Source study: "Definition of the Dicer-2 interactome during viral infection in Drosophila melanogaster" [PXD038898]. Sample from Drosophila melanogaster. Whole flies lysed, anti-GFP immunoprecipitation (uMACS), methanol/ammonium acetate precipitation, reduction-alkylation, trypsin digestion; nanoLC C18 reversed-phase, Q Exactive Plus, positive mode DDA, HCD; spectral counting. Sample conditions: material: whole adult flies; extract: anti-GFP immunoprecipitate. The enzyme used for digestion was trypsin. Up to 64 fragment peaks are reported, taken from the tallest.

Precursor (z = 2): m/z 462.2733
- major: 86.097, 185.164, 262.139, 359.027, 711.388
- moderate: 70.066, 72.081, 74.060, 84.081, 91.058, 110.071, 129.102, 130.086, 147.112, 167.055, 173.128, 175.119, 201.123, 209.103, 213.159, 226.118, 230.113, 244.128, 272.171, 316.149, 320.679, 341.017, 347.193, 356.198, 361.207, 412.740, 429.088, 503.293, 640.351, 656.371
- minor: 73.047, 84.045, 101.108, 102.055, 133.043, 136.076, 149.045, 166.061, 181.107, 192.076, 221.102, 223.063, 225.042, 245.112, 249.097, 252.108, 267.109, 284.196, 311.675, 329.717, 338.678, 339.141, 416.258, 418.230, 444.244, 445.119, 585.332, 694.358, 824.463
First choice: VIAHSQIR (firm, 99%)
Mods: none | Theoretical neutral mass: 922.5348 Da | Explained intensity: 38% | Bonds covered: 6 of 7 | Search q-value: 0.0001 | Precursor neutral mass: 922.532 Da | Residues whose order the peaks leave open: Q6-I7
Peak annotations:
72.081 immonium V
84.045 immonium Q-17
86.097 immonium L/I
110.071 immonium H
175.119 y1
185.164 a2
213.159 b2
284.196 b3
311.675 y5-18^2+
320.679 y5^2+
347.193 y6-18^2+
356.198 y6^2+
412.740 y7^2+
416.258 y3
503.293 y4
640.351 y5
694.358 y6-17
711.388 y6